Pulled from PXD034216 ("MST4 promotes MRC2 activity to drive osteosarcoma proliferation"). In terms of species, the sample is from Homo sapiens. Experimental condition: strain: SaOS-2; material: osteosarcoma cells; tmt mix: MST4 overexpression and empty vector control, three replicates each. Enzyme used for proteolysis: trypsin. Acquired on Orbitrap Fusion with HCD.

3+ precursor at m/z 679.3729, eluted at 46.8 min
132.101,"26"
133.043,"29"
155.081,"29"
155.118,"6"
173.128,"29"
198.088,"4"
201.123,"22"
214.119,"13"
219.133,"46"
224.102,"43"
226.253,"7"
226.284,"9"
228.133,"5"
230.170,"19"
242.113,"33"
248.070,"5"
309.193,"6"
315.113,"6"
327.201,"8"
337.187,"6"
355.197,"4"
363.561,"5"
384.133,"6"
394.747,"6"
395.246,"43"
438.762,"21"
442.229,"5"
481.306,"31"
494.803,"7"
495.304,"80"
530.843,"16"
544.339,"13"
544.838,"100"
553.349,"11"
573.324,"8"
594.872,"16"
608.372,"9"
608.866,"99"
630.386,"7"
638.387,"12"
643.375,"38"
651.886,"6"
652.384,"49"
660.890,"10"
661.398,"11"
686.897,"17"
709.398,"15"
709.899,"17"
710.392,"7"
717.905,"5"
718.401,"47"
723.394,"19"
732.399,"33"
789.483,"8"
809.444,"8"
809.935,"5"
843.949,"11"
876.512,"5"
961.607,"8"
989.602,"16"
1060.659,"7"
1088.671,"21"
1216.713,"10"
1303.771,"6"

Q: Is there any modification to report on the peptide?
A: Yes, record a TMT 6/10/11-plex tag on the N-terminus, a TMT 6/10/11-plex tag on K2 and carbamidomethylation on C9.

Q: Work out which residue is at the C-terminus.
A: Leucine or isoleucine, L/I.

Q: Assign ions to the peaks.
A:
mz,ion
132.101,y1+
219.133,y2+
573.324,y6+
789.483,b3+
395.246,b3++
876.512,b4+
438.762,b4++
989.602,b5+
495.304,b5++
1088.671,b6+
544.838,b6++
608.866,b7++
1303.771,b8+
652.384,b8++
732.399,b9++
201.123,y2-H2O+
643.375,b8-H2O++
723.394,b9-H2O++
843.949,b12-H2O++
961.607,a5+
155.081,internal PG
224.102,internal PGS-H2O
228.133,internal VQ
242.113,internal PGS
248.070,internal SC(+57.02)
315.113,internal C(+57.02)PG
355.197,internal PGSL
442.229,internal PGSLS
133.043,imm(C(cam))
230.170,intact tag

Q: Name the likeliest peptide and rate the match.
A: (+229.16)-SK(+229.16)DSLVQSC(+57.02)PGSLSL (prob. 99%)

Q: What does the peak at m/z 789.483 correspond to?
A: m/z 789.483 represents b3+, namely the first 3 residues (SKD), charge 1+.

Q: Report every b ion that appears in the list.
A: b3, b4, b5, b6, b7, b8 and b9.